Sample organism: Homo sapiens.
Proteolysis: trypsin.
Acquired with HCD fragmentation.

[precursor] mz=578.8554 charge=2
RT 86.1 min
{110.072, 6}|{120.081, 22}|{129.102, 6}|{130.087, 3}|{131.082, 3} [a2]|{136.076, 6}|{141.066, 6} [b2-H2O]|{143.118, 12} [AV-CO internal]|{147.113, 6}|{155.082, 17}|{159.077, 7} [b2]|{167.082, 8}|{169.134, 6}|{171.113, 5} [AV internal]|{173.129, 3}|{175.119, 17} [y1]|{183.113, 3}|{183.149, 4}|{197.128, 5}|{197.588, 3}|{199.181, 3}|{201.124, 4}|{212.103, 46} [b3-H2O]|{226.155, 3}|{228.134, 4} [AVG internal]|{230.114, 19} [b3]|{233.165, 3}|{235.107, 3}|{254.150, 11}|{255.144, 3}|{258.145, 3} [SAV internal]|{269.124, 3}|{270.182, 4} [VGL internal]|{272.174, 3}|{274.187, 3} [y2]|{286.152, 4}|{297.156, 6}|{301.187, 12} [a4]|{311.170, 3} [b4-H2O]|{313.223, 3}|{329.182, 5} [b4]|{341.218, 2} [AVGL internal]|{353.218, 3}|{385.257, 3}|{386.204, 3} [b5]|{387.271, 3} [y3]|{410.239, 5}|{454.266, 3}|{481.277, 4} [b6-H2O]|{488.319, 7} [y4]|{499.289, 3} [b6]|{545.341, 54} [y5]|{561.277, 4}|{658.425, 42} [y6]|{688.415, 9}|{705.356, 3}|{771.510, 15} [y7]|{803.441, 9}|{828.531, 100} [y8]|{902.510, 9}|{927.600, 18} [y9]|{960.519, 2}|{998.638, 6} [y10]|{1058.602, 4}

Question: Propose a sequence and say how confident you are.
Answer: ASAVGLLGTLVR [firm, 99%]

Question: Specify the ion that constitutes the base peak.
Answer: The signal at m/z 828.531 corresponds to y8, namely the last 8 residues (GLLGTLVR), charge 1+.

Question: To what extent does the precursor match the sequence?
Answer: From the calculated m/z, 578.8561, an error of -1.1 ppm follows.

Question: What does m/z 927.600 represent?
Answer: Ion y9 is the peak at m/z 927.600: the last 9 residues (VGLLGTLVR), charge 1+.

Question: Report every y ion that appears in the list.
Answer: y1, y2, y3, y4, y5, y6, y7, y8, y9 and y10.